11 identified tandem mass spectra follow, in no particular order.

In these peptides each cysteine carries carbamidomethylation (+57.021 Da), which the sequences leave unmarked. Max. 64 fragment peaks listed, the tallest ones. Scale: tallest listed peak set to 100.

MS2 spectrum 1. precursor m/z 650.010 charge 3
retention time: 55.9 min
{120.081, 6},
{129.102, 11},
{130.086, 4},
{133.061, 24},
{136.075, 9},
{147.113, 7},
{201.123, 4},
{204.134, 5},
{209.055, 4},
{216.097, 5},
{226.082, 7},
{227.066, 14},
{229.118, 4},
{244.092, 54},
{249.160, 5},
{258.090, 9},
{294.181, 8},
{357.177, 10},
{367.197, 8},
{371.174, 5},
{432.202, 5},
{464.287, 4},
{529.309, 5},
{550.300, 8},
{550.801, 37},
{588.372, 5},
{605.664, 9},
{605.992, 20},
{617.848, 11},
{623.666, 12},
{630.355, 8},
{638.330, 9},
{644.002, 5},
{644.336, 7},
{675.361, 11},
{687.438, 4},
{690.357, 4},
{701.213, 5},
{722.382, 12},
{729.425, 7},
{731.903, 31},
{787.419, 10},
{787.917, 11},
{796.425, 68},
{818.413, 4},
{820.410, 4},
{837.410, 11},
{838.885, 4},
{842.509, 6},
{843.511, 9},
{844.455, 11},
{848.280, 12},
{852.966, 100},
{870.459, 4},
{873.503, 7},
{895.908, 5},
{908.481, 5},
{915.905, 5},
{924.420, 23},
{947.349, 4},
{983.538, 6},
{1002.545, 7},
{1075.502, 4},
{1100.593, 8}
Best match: DQLELDRLKDNLQGYK 99%
Protein match: TBC1 domain family member 2B (TBC1D2B, Q9UPU7) | Observed mass: 1947.008 Da
Assignments:
| m/z | ion |
|---|---|
| 129.102 | y1-H2O |
| 130.086 | y1-NH3 |
| 136.075 | imm Y |
| 147.113 | y1 |
| 201.123 | LD-CO internal |
| 216.097 | a2 |
| 226.082 | b2-H2O |
| 227.066 | b2-NH3 |
| 229.118 | LD internal |
| 244.092 | b2 |
| 357.177 | b3 |
| 367.197 | y3 |
| 617.848 | y10++ |
| 644.002 | prec-H2O+++ |
| 644.336 | prec-NH3+++ |
| 675.361 | y11++ |
| 722.382 | y6 |
| 731.903 | y12++ |
| 787.419 | y13-H2O++ |
| 787.917 | y13-NH3++ |
| 796.425 | y13++ |
| 837.410 | y7 |
| 844.455 | y14-NH3++ |
| 852.966 | y14++ |
| 908.481 | y15-NH3++ |

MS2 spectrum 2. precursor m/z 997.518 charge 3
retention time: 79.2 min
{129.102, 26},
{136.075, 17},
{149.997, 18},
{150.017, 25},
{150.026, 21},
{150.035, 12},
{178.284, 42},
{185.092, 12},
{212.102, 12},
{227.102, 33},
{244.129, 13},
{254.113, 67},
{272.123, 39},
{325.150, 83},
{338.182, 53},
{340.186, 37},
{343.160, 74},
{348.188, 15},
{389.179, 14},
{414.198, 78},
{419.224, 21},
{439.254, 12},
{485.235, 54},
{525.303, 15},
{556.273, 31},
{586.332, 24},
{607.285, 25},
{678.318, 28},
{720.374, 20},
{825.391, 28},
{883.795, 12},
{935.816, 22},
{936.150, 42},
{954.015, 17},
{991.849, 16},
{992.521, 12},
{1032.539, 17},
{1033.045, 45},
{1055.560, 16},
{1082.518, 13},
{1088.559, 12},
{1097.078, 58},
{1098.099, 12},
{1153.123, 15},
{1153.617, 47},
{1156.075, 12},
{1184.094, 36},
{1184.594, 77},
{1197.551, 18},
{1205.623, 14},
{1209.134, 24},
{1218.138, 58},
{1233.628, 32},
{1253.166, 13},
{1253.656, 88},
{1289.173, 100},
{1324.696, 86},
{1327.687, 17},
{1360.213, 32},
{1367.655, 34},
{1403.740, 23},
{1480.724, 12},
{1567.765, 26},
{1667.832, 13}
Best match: GKPEIVGSNLDTLVSIGLDEKFPQDYR 90%
Protein match: Condensin complex subunit 1 (NCAPD2, Q15021) | Observed mass: 2989.532 Da
Assignments:
| m/z | ion |
|---|---|
| 136.075 | imm Y |
| 244.129 | VGS internal |
| 338.182 | y2 |
| 340.186 | PEI internal |
| 343.160 | NLD internal |
| 439.254 | PEIV internal |
| 525.303 | b5 |
| 678.318 | y5 |
| 825.391 | y6 |
| 935.816 | y25+++ |
| 936.150 | y25+++ 13C |
| 991.849 | prec-NH3+++ |
| 1082.518 | y8 |
| 1184.094 | y21++ |
| 1184.594 | y21++ 13C |
| 1197.551 | y9 |
| 1205.623 | b23++ |
| 1233.628 | y22++ |
| 1324.696 | b13 |
| 1367.655 | y11 |
| 1480.724 | y12 |
| 1567.765 | y13 |

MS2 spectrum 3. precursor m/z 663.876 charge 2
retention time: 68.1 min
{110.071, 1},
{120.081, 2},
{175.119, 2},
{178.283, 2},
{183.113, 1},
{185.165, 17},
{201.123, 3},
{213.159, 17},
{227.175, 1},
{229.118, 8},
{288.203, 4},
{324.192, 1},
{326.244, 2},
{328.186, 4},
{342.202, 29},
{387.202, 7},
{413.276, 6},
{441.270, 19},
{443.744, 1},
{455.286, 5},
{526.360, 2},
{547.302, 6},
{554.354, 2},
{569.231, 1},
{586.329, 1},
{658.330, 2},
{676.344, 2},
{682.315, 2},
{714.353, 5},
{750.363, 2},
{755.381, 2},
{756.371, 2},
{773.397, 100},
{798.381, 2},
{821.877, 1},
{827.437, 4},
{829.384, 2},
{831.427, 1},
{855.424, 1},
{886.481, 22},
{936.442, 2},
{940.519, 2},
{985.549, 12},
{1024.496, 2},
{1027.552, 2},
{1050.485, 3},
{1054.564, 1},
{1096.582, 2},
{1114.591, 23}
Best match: LVEVIPEGAMLR 99%
Protein match: Threonylcarbamoyladenosine tRNA methylthiotransferase (CDKAL1, Q5VV42) | Observed mass: 1325.737 Da
Assignments:
| m/z | ion |
|---|---|
| 175.119 | y1 |
| 185.165 | a2 |
| 201.123 | VE-CO internal |
| 213.159 | b2 |
| 229.118 | VE internal |
| 288.203 | y2 |
| 324.192 | b3-H2O |
| 328.186 | VEV internal |
| 342.202 | b3 |
| 387.202 | y7++ |
| 413.276 | a4 |
| 441.270 | b4 |
| 443.744 | y8++ |
| 526.360 | a5 |
| 547.302 | y5 |
| 554.354 | b5 |
| 658.330 | y6-H2O |
| 676.344 | y6 |
| 755.381 | y7-H2O |
| 756.371 | y7-NH3 |
| 773.397 | y7 |
| 886.481 | y8 |
| 985.549 | y9 |
| 1096.582 | y10-H2O |
| 1114.591 | y10 |

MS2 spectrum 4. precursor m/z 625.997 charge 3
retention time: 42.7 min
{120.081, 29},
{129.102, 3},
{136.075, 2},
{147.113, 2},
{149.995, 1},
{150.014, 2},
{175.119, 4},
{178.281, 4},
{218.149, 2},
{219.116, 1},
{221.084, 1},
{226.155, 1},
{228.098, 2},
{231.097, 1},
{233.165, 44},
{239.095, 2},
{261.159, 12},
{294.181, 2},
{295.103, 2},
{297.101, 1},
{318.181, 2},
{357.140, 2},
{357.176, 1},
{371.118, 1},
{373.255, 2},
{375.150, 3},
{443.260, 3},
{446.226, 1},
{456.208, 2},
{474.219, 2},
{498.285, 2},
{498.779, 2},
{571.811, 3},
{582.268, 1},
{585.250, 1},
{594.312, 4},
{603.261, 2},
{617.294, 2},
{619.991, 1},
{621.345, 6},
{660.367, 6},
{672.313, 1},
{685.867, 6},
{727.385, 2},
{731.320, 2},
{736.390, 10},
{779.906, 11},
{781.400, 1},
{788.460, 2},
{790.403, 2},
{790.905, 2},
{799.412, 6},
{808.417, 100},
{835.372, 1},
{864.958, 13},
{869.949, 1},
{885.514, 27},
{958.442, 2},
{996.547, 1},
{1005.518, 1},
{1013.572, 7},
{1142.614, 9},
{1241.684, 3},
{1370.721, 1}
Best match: FLGSTEVEQPKGTEVVR 99%
Protein match: PTB domain-containing engulfment adapter protein 1 (GULP1, Q9UBP9) | Observed mass: 1874.969 Da
Assignments:
| m/z | ion |
|---|---|
| 120.081 | imm F |
| 175.119 | y1 |
| 226.155 | PK internal |
| 231.097 | TE internal |
| 233.165 | a2 |
| 261.159 | b2 |
| 318.181 | b3 |
| 357.176 | VEQ internal |
| 373.255 | y3 |
| 375.150 | GSTE internal |
| 443.260 | y8++ |
| 498.285 | y9-H2O++ |
| 498.779 | y9-NH3++ |
| 571.811 | y10++ |
| 617.294 | b6-H2O |
| 619.991 | prec-H2O+++ |
| 621.345 | y11++ |
| 660.367 | y6 |
| 685.867 | y12++ |
| 727.385 | y13-H2O++ |
| 736.390 | y13++ |
| 779.906 | y14++ |
| 788.460 | y7 |
| 799.412 | y15-H2O++ |
| 808.417 | y15++ |
| 864.958 | y16++ |
| 885.514 | y8 |
| 996.547 | y9-NH3 |
| 1013.572 | y9 |
| 1142.614 | y10 |
| 1241.684 | y11 |
| 1370.721 | y12 |

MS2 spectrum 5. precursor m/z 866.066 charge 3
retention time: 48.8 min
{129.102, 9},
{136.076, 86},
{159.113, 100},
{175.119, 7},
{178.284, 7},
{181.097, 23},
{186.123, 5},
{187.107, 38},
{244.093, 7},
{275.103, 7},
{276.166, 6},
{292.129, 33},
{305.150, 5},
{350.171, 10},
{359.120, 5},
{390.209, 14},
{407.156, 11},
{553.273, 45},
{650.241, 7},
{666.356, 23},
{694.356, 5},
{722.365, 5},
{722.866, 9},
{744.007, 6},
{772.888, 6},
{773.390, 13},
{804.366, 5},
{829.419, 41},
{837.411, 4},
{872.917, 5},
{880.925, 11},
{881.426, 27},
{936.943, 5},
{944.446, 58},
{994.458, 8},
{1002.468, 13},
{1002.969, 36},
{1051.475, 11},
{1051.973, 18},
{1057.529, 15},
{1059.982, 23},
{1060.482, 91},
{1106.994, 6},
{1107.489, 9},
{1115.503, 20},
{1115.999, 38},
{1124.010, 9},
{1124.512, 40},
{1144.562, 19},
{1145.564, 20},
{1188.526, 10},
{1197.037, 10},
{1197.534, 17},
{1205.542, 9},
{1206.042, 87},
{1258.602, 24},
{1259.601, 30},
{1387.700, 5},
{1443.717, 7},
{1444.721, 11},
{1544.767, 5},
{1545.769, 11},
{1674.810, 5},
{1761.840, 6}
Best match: SVYQDNESETGKNSIDYIYNTR 99%
Protein match: Adhesion G protein-coupled receptor L2 (ADGRL2, O95490) | Observed mass: 2595.176 Da
Assignments:
| m/z | ion |
|---|---|
| 136.076 | imm Y |
| 159.113 | a2 |
| 175.119 | y1 |
| 186.123 | GK internal |
| 187.107 | b2 |
| 244.093 | QD internal |
| 276.166 | y2 |
| 292.129 | YQ internal |
| 350.171 | b3 |
| 359.120 | DNE internal |
| 390.209 | y3 |
| 407.156 | YQD internal |
| 553.273 | y4 |
| 666.356 | y5 |
| 722.365 | y12++ |
| 722.866 | y12++ 13C |
| 772.888 | y13++ |
| 829.419 | y6 |
| 837.411 | y14++ |
| 880.925 | y15++ |
| 944.446 | y7 |
| 1002.468 | y17++ |
| 1051.475 | y18-NH3++ |
| 1051.973 | y18-NH3++ 13C |
| 1057.529 | y8 |
| 1059.982 | y18++ |
| 1115.503 | y19-NH3++ |
| 1115.999 | y19-NH3++ 13C |
| 1124.010 | y19++ |
| 1144.562 | y9 |
| 1145.564 | y9 13C |
| 1197.037 | y20-NH3++ |
| 1197.534 | y20-NH3++ 13C |
| 1205.542 | y20++ |
| 1258.602 | y10 |
| 1259.601 | y10 13C |
| 1443.717 | y12 |
| 1444.721 | y12 13C |
| 1544.767 | y13 |

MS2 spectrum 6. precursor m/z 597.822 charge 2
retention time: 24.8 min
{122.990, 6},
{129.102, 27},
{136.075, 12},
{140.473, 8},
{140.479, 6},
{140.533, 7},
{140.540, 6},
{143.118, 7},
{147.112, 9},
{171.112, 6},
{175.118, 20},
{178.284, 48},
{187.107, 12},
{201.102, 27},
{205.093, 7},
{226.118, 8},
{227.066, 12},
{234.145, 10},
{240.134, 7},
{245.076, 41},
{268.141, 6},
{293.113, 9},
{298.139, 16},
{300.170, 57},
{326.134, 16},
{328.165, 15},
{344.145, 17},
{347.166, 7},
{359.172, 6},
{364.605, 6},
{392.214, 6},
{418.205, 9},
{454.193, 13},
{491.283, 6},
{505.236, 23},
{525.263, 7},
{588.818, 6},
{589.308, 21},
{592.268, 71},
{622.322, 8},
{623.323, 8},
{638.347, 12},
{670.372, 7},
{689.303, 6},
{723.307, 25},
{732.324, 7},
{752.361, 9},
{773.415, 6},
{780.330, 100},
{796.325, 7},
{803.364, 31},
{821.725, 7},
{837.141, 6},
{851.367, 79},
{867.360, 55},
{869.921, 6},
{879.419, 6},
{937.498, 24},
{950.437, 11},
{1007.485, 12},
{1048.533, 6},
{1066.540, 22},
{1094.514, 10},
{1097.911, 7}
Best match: KEDALLYQSK 90%
Protein match: Emerin (EMD, P50402) | Observed mass: 1193.629 Da
Assignments:
| m/z | ion |
|---|---|
| 129.102 | y1-H2O |
| 136.075 | imm Y |
| 147.112 | y1 |
| 234.145 | y2 |
| 240.134 | b2-H2O |
| 525.263 | y4 |
| 588.818 | prec-H2O++ |
| 589.308 | prec-NH3++ |
| 638.347 | y5 |
| 670.372 | b6 |
| 937.498 | y8 |
| 1048.533 | b9 |
| 1066.540 | y9 |

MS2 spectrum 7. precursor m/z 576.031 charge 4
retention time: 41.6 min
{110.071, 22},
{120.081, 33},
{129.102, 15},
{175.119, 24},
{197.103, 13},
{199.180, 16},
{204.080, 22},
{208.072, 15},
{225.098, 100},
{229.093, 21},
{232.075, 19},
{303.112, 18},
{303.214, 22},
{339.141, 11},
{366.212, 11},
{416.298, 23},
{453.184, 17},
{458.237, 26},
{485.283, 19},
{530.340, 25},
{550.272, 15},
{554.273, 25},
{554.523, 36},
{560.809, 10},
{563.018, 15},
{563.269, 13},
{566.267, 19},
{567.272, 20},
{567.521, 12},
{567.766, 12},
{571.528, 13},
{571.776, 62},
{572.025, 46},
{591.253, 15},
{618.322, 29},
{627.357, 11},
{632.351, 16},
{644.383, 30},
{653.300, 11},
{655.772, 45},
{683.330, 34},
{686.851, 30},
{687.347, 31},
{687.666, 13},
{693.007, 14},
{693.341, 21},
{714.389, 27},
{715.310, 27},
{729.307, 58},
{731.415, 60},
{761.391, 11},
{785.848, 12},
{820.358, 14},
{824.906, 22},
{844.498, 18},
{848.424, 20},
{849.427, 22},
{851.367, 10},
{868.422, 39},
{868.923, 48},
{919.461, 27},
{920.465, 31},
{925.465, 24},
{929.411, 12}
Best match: SHNNLSFEHDEFLSNNLKR 99%
Protein match: Transmembrane protein 200A (TMEM200A, Q86VY9) | Observed mass: 2300.095 Da
Assignments:
| m/z | ion |
|---|---|
| 110.071 | imm H |
| 120.081 | imm F |
| 175.119 | y1 |
| 197.103 | a2 |
| 225.098 | b2 |
| 229.093 | NN internal |
| 303.214 | y2 |
| 339.141 | b3 |
| 366.212 | y6++ |
| 416.298 | y3 |
| 453.184 | b4 |
| 458.237 | y11+++ |
| 530.340 | y4 |
| 550.272 | y13+++ |
| 554.273 | y18++++ |
| 554.523 | y18++++ 13C |
| 560.809 | y9++ |
| 566.267 | b5 |
| 571.528 | prec-H2O++++ |
| 571.776 | prec-NH3++++ |
| 572.025 | prec-NH3++++ 13C |
| 591.253 | b10++ |
| 618.322 | y10++ |
| 627.357 | y5-NH3 |
| 644.383 | y5 |
| 653.300 | b6 |
| 655.772 | b11++ |
| 686.851 | y11++ |
| 687.347 | y11++ 13C |
| 693.007 | y17+++ |
| 693.341 | y17+++ 13C |
| 714.389 | y6-NH3 |
| 729.307 | b12++ |
| 731.415 | y6 |
| 785.848 | b13++ |
| 820.358 | b14-H2O++ |
| 824.906 | y13++ |
| 844.498 | y7 |
| 868.422 | y14++ |
| 868.923 | y14++ 13C |
| 929.411 | b8 |

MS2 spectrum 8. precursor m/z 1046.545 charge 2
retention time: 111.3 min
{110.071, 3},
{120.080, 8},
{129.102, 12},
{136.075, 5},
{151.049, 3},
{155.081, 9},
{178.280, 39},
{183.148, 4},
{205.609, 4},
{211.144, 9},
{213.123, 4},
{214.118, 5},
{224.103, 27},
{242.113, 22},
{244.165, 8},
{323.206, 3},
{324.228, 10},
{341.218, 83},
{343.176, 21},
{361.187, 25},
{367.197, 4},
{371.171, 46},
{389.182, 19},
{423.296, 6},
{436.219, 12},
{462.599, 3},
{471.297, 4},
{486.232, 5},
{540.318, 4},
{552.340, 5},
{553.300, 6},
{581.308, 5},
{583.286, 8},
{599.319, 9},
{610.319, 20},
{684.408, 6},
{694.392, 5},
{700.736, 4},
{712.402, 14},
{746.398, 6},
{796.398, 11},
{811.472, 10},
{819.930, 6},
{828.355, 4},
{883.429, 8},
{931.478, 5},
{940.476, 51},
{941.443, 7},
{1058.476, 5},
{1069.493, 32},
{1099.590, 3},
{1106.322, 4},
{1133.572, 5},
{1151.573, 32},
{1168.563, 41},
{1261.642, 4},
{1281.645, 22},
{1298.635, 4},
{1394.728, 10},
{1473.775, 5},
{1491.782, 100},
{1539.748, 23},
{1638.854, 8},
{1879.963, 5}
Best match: [+42.0106]-AVPGSFPLLVEGSWGPDPPK 99%
Protein match: Protein mono-ADP-ribosyltransferase PARP14 (PARP14, Q460N5) | Observed mass: 2091.075 Da
Assignments:
| m/z | ion |
|---|---|
| 120.080 | imm F |
| 129.102 | y1-H2O |
| 155.081 | PG internal |
| 183.148 | PL-CO internal |
| 211.144 | PL internal |
| 213.123 | b2 |
| 224.103 | PGS-H2O internal |
| 242.113 | PGS internal |
| 244.165 | y2 |
| 323.206 | y3-H2O |
| 324.228 | PLL internal |
| 341.218 | y3 |
| 367.197 | b4 |
| 389.182 | PGSF internal |
| 423.296 | PLLV internal |
| 436.219 | b5-H2O |
| 471.297 | FPLL internal |
| 486.232 | PGSFP internal |
| 552.340 | PLLVE internal |
| 553.300 | y5 |
| 583.286 | b6-H2O |
| 599.319 | PGSFPL internal |
| 610.319 | y6 |
| 746.398 | y14++ |
| 796.398 | y7 |
| 819.930 | y15++ |
| 883.429 | y8 |
| 931.478 | y18-H2O++ |
| 940.476 | y18++ |
| 1069.493 | y10 |
| 1168.563 | y11 |
| 1281.645 | y12 |
| 1394.728 | y13 |
| 1473.775 | y14-H2O |
| 1491.782 | y14 |
| 1638.854 | y15 |
| 1879.963 | y18 |

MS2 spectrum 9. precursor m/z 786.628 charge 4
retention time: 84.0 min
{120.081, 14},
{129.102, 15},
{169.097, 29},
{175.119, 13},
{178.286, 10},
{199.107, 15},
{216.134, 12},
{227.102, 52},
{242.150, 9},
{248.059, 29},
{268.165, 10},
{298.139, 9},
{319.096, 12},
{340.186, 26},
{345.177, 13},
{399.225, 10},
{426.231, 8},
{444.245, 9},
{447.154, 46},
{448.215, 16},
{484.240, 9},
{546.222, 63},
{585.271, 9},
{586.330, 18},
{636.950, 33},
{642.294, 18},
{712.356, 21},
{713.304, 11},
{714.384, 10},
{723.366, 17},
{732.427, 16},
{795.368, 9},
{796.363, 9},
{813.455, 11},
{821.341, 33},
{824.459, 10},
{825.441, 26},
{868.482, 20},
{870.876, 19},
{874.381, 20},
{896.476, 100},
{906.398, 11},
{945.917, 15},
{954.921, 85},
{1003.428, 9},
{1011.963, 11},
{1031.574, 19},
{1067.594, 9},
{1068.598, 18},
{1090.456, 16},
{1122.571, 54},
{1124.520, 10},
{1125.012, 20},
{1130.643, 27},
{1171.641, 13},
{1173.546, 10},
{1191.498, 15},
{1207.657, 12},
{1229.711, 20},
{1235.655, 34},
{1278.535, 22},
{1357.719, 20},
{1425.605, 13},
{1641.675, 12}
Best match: FRFNFLAPELPAVSEFSTSETMGHSADR 99%
Protein match: Trifunctional enzyme subunit beta, mitochondrial (HADHB, P55084) | Observed mass: 3142.483 Da
Assignments:
| m/z | ion |
|---|---|
| 120.081 | imm F |
| 169.097 | AP internal |
| 175.119 | y1 |
| 199.107 | PE-CO internal |
| 227.102 | PE internal |
| 268.165 | PAV internal |
| 298.139 | APE internal |
| 340.186 | PEL internal |
| 448.215 | y4 |
| 484.240 | PAVSE internal |
| 585.271 | y5 |
| 636.950 | y18+++ |
| 642.294 | y6 |
| 712.356 | b5 |
| 713.304 | y13++ |
| 821.341 | y15++ |
| 825.441 | b6 |
| 868.482 | a7 |
| 870.876 | y16++ |
| 874.381 | y8 |
| 896.476 | b7 |
| 906.398 | y17++ |
| 945.917 | y18-H2O++ |
| 954.921 | y18++ |
| 1003.428 | y9 |
| 1090.456 | y10 |
| 1122.571 | b9 |
| 1124.520 | y21++ |
| 1125.012 | y21++ 13C |
| 1191.498 | y11 |
| 1207.657 | a10 |
| 1235.655 | b10 |
| 1278.535 | y12 |
| 1425.605 | y13 |
| 1641.675 | y15 |

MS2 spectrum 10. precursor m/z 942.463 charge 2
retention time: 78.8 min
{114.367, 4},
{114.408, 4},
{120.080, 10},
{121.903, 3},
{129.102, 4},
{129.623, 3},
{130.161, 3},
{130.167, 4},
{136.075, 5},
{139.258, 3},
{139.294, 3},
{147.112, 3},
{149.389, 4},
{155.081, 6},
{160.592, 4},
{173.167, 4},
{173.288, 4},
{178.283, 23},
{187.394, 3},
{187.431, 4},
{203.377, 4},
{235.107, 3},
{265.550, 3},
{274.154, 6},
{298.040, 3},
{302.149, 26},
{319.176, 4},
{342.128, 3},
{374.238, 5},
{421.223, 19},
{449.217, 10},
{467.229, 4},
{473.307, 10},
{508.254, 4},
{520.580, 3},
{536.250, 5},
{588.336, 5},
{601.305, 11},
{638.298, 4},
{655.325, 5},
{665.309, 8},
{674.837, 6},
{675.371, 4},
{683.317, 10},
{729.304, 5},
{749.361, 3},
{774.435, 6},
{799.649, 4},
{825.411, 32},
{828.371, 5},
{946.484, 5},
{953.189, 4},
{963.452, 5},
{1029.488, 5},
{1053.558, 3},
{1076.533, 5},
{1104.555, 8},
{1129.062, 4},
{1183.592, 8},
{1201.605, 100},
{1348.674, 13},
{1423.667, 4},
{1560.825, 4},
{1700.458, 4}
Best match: FSPGFFPGTGDVSDVGLGK 99%
Protein match: Histone deacetylase 8 (HDAC8, Q9BY41) | Observed mass: 1882.911 Da
Assignments:
| m/z | ion |
|---|---|
| 120.080 | imm F |
| 129.102 | y1-H2O |
| 147.112 | y1 |
| 155.081 | PG internal |
| 235.107 | b2 |
| 302.149 | PGF internal |
| 374.238 | y4 |
| 449.217 | PGFF internal |
| 473.307 | y5 |
| 508.254 | a5 |
| 536.250 | b5 |
| 588.336 | y6 |
| 601.305 | y13++ |
| 655.325 | a6 |
| 665.309 | b6-H2O |
| 674.837 | y14++ |
| 675.371 | y7 |
| 683.317 | b6 |
| 774.435 | y8 |
| 825.411 | y17++ |
| 946.484 | y10 |
| 1104.555 | y12 |
| 1183.592 | y13-H2O |
| 1201.605 | y13 |
| 1348.674 | y14 |

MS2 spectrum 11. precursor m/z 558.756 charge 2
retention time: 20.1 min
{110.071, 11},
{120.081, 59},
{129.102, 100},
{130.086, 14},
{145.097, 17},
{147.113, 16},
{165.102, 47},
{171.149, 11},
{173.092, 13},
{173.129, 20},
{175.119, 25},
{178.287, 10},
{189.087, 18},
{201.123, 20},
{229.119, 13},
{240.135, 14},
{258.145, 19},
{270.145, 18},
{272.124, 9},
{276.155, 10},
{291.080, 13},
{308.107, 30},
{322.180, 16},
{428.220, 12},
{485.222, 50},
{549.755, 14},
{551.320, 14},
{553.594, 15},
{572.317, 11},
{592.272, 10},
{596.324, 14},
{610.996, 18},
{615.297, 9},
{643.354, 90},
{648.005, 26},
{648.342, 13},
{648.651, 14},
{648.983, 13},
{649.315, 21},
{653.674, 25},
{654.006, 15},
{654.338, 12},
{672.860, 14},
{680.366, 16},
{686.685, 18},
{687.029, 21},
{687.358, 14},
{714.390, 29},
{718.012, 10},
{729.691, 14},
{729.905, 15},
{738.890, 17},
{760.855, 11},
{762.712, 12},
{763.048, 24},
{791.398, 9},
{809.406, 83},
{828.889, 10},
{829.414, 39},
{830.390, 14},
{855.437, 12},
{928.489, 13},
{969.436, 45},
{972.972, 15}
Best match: FCEEFKEK 99%
Protein match: Exportin-5 (XPO5, Q9HAV4) | Observed mass: 1115.497 Da
Assignments:
| m/z | ion |
|---|---|
| 120.081 | imm F |
| 129.102 | y1-H2O |
| 130.086 | y1-NH3 |
| 147.113 | y1 |
| 258.145 | y2-H2O |
| 276.155 | y2 |
| 308.107 | b2 |
| 485.222 | y7++ |
| 549.755 | prec-H2O++ |
| 551.320 | y4 |
| 680.366 | y5 |
| 791.398 | y6-H2O |
| 809.406 | y6 |
| 969.436 | y7 |

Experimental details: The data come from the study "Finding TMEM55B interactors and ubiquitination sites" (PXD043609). Sample: Homo sapiens. Recorded for this sample: strain: U2OS; material: cells; genotype: overexpression of TMEM55B-GFP; extract: GFP immunoprecipitation, gel bands. Digestion was done with trypsin. MS/MS on Orbitrap Fusion Lumos, fragmentation by HCD.